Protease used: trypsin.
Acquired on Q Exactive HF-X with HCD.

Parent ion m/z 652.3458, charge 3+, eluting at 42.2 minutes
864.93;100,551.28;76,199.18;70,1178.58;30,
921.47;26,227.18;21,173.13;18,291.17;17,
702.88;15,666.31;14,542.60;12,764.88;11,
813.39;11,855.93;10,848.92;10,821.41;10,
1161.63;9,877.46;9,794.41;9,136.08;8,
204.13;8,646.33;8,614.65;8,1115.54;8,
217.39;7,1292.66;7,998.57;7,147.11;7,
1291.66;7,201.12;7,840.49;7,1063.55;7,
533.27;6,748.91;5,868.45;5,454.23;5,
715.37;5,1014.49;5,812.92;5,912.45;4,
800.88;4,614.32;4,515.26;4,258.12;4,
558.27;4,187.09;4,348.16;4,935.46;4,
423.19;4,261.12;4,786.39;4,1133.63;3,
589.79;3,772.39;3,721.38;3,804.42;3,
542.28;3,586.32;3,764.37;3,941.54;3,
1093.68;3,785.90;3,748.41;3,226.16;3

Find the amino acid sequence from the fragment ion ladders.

The 3+ precursor at m/z 652.3458 corresponds to a neutral mass of 1954.016 Da.

Reading the y ions from the C-terminus, with water plus a proton (19.018) as the start:
y1 147.11: +128.09 = K
y2 204.13: +57.02 = G
y3 291.17: +87.04 = S
y4 454.23: +163.06 = Y
y5 551.28: +97.05 = P
y6 666.31: +115.03 = D
y7 794.41: +128.10 = K
y9 1014.49: +220.08 = a gap (could be G + Y, in either order)
y10 1115.54: +101.05 = T
MH+ - last y ion: 839.48 = unidentified residues

b ions in order from the N-terminus, measured from a proton (1.007):
b2 227.18: +226.17 = tentatively L/I + L/I
b(n) 840.49: +613.31 = unidentified residues
b(n) 941.54: +101.05 = T
b(n) 998.57: +57.03 = G
b(n) 1161.63: +163.06 = Y

Sequence with mass gaps: <gap 226.17><gap 613.31>TGYKDPYSGK.

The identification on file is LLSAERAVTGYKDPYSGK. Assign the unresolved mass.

226.17 Da is LL, whose residues add up to 226.168.
613.31 Da is SAERAV, whose residues add up to 613.318.
Total: 1954.016 Da calculated, 1954.016 Da from the precursor.

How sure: 0.99
Peak labels:
  147.11 y1
  204.13 y2
  291.17 y3
  454.23 y4
  551.28 y5
  666.31 y6
  794.41 y7
  1014.49 y9
  1115.54 y10
  558.27 y10(2+)
  721.38 y13(2+)
  785.90 y14(2+)
  821.41 y15(2+)
  864.93 y16(2+)
  921.47 y17(2+)
  614.65 y17(3+)
  227.18 b2
  840.49 b8
  941.54 b9
  998.57 b10
  1161.63 b11
  702.88 b13(2+)
  533.27 y5-H2O
  855.93 y16-H2O(2+)
  199.18 a2
  1133.63 a11
  646.33 parent-H2O(3+)
  173.13 internal LS-CO
  201.12 internal LS
  261.12 internal PY
  348.16 internal PYS
  136.08 Y immonium